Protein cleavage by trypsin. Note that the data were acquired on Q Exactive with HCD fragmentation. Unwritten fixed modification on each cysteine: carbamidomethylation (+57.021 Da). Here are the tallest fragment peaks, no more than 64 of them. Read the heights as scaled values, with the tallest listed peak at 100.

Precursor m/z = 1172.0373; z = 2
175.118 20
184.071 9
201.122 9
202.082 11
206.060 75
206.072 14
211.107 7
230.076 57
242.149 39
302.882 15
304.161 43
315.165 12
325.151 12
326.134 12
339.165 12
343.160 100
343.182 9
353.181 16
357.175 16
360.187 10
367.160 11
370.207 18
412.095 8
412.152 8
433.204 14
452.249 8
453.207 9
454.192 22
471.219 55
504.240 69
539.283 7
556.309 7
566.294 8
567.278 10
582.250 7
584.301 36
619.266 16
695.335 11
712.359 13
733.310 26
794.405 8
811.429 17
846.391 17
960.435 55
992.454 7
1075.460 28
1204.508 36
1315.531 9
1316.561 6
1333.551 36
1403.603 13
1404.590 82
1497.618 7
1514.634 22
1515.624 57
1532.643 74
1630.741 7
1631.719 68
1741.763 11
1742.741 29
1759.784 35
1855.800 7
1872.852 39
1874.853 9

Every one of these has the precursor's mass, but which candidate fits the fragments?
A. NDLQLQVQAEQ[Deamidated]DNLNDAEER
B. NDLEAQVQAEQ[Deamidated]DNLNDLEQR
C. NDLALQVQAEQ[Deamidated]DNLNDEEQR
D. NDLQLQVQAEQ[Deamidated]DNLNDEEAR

A.

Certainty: 99%
Fragment assignments: 175.118 [y1]; 304.161 [y2]; 433.204 [y3]; 504.240 [y4]; 619.266 [y5]; 733.310 [y6]; 846.391 [y7]; 960.435 [y8]; 1075.460 [y9]; 1204.508 [y10]; 1333.551 [y11]; 1404.590 [y12]; 1532.643 [y13]; 1631.719 [y14]; 1759.784 [y15]; 1872.852 [y16]; 230.076 [b2]; 343.160 [b3]; 471.219 [b4]; 584.301 [b5]; 712.359 [b6]; 811.429 [b7]; 1315.531 [y11-H2O]; 1514.634 [y13-H2O]; 1515.624 [y13-NH3]; 1741.763 [y15-H2O]; 1742.741 [y15-NH3]; 992.454 [y17-NH3 2+]; 325.151 [b3-H2O]; 326.134 [b3-NH3]; 453.207 [b4-H2O]; 454.192 [b4-NH3]; 566.294 [b5-H2O]; 567.278 [b5-NH3]; 695.335 [b6-NH3]; 794.405 [b7-NH3]; 202.082 [a2]; 315.165 [a3]; 556.309 [a5]; 242.149 [internal LQ]; 357.175 [internal DLQ]; 370.207 [internal QLQ]